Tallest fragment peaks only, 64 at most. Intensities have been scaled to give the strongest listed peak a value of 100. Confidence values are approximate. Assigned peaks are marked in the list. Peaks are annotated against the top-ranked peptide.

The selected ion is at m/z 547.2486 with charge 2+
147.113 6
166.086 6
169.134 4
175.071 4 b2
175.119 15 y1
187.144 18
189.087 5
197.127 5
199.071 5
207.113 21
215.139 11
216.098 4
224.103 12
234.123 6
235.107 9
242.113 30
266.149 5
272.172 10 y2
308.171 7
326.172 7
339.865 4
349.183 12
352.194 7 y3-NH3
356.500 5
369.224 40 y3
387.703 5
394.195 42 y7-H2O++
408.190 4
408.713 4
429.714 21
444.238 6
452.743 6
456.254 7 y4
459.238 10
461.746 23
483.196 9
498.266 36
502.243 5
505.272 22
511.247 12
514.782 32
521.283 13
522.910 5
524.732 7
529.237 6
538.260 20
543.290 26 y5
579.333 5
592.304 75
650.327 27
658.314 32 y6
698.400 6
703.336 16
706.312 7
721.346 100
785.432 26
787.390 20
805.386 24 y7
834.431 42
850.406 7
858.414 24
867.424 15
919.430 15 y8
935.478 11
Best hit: SSNFDSSPPR
Estimated probability: 0.99
Runners-up: none close
Theoretical neutral mass: 1092.4836 Da | Precursor mass error: -0.9 ppm | Explained intensity: 22% | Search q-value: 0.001 | Observed mass: 1092.483 Da | Order not fixed by the main ion series: none

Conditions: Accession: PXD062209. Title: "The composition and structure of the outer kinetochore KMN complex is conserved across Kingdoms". The sample was sourced from Arabidopsis thaliana. Affinity purification coupled to mass spectrometry in Arabidopsis cell suspension cultures was used to define the composition of the outer kinetochore KMN complex in plants. DSN1, CSM1 (N- and C-terminal GSrhino fusions) and KNL1 (N-terminal fusion) served as baits, each purified in triplicate. Interactors were filtered against a large control AP-MS dataset of non-related baits. Arabidopsis cell cultures expressing GSrhino-tagged baits; GSrhino affinity pull-down, on-bead tryptic digestion; LC-MS/MS on Q Exactive; NSAF-based filtering against a control AP-MS dataset. Proteolysis: trypsin. Measurements were performed with Q Exactive as the instrument.